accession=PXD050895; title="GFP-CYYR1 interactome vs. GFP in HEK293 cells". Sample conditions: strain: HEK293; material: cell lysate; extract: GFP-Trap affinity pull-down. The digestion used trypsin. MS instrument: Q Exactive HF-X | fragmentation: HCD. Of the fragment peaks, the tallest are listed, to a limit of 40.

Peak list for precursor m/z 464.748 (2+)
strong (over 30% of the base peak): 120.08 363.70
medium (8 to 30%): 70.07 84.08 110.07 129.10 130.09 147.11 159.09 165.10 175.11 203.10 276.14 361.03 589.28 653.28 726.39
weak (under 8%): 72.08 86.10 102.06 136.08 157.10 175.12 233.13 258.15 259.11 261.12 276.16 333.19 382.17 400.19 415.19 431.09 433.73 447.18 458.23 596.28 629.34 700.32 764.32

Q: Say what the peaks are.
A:
P immonium	70.07
K-NH3 immonium	84.08
Y immonium	136.08
a2+	175.11
y1+	175.12
b2+	203.10
y5++	363.70
y4+	629.34
y5+	726.39

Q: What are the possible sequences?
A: TTPYYKR (fairly confident, 85%)

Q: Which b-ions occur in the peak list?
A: b2.

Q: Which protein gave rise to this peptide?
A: Pre-mRNA-splicing factor RBM22 (RBM22, Q9NW64), residues 153 to 159.

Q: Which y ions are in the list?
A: y1, y4 and y5.